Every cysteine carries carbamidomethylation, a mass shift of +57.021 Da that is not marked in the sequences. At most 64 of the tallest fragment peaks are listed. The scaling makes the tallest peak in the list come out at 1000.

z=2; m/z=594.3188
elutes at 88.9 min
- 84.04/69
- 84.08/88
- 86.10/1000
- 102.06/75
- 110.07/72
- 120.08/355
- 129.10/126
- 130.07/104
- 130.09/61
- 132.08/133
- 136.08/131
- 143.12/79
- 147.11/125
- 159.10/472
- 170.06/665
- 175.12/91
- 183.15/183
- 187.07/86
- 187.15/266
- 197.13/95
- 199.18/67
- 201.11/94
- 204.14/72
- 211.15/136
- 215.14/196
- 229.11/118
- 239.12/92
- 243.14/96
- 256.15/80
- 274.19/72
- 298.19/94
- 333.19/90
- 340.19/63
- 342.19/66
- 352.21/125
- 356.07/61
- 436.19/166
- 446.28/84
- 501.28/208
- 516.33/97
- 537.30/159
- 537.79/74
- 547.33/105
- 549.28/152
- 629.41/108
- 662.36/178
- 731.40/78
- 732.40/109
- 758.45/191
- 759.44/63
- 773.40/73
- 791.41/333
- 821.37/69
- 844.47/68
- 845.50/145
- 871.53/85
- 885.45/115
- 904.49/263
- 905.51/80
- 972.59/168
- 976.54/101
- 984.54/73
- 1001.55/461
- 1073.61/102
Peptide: WPLELLCEK (0.90); else WPLELICEK (0.10)
Modifications: only the fixed ones | Formula: C55H86N12O15S | Error: +14.7 ppm | Cleavages seen: 7 of 8
Peaks accounted for under the best match: 84.04 is immonium E-H2O | 84.08 is immonium K-NH3 | 86.10 is immonium L/I | 102.06 is immonium E | 129.10 is y1-H2O | 130.09 is y1-NH3 | 147.11 is y1 | 159.10 is immonium W | 256.15 is a2 | 340.19 is int(PLE) | 436.19 is y3 | 501.28 is y8²⁺ | 549.28 is y4 | 662.36 is y5 | 773.40 is y6-H2O | 791.41 is y6 | 904.49 is y7 | 1001.55 is y8

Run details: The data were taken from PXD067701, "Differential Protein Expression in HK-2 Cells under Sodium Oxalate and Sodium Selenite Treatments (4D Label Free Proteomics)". Source species: Homo sapiens. Recorded for this sample: strain: HK-2; material: cells; treatment: sodium oxalate. The peptides result from digestion with trypsin. Recorded with HCD fragmentation (instrument: Q Exactive).